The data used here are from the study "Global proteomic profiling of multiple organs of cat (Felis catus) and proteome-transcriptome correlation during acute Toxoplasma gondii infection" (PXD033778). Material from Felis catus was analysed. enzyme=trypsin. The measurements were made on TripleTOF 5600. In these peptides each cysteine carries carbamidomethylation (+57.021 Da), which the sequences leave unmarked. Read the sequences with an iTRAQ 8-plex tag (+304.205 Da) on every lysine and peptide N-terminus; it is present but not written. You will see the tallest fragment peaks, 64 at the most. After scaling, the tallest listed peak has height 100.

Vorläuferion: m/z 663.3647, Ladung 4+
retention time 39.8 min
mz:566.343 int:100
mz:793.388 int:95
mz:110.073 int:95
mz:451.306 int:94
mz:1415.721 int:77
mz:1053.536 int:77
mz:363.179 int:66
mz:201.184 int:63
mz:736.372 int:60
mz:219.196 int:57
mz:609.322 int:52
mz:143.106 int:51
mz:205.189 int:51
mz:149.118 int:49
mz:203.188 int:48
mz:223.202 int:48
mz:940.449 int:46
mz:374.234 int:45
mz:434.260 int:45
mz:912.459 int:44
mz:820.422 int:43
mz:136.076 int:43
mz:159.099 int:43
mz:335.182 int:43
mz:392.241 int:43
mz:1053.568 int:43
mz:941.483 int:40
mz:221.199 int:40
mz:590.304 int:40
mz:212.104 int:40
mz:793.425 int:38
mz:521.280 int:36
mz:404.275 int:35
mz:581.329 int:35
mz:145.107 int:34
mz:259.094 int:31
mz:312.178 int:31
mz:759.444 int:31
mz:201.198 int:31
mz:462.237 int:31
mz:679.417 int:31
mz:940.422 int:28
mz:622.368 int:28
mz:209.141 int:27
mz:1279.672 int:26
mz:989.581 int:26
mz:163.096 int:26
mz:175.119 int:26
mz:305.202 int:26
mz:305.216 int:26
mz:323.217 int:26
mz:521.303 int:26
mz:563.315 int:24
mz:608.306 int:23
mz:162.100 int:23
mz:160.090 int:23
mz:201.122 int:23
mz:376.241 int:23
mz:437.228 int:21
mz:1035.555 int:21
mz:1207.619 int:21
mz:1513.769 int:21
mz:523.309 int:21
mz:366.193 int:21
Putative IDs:
1) SESQGFLPGAHVFPGGVLDK 99%
Mods: only the fixed ones | Elemental formula: C107[13C]14H188N30[15N]2O34 | Precursor error: -3.0 ppm | Cleavages seen: 13 of 19 | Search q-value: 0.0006 | Protein: Acyl-coenzyme A diphosphatase NUDT19 (NUDT19, A0ABI7W7I0) | Protein's organism: Felis catus | Residues whose order the peaks leave open: P8-G9, A10-H11, V12-F13, P14-V17
Peak annotations:
Imm-H: 110.073
b1: 392.241
y1: 451.306
internal PGAHV: 462.237
b2: 521.280
y2: 566.343
b3-18: 590.304
b3: 608.306
y3: 679.417
b4: 736.372
b5: 793.388
a6: 912.459
b6: 940.449
y7: 989.581
b7-18: 1035.555
b7: 1053.536
b9: 1207.619
b11: 1415.721